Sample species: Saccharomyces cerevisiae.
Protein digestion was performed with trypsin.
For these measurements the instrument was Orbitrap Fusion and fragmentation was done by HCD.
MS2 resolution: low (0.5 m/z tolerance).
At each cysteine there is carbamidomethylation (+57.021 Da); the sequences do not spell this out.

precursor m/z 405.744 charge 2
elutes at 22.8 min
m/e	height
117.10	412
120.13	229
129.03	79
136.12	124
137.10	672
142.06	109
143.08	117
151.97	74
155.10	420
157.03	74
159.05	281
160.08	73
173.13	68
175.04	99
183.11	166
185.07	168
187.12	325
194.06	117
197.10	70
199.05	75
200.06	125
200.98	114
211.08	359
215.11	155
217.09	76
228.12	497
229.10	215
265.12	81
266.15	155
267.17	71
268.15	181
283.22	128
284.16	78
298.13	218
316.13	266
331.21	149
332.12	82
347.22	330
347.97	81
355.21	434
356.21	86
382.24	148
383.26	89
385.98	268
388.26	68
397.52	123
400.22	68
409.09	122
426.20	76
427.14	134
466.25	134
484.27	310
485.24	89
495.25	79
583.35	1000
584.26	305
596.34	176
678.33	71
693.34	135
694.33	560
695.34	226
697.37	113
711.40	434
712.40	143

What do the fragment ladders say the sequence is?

A neutral mass of 809.473 Da follows from the precursor at m/z 405.744 with charge 2+.

y ladder from the C-terminus, baseline water + proton = 19.018:
y(n) 155.10: +136.08 = a gap of unknown composition
y(n) 268.15: +113.05 = L/I
y(n) 355.21: +87.06 = S
y(n) 484.27: +129.06 = E
y(n) 583.35: +99.08 = V
y(n) 711.40: +128.05 = K/Q
Last y -> MH+ (whole peptide): 99.08 = V

Together the steps give V(K/Q)VESL{136.08}, with each open stretch written as its mass. Any L could be I.

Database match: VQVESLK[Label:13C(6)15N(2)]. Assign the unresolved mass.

- K[Label:13C(6)15N(2)]: calculated 136.109, observed 136.08
Whole peptide: calculated 809.474 Da, measured 809.473.

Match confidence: almost certain, 99%
Matched peaks: 137.10 -> y1-H2O+ | 155.10 -> y1+ | 200.06 -> a2+ | 211.08 -> b2-NH3+ | 228.12 -> b2+ | 268.15 -> y2+ | 355.21 -> y3+ | 466.25 -> y4-H2O+ | 484.27 -> y4+ | 485.24 -> y4+ M+1 | 583.35 -> y5+ | 584.26 -> y5+ M+1 | 693.34 -> y6-H2O+ | 711.40 -> y6+ | 712.40 -> y6+ M+1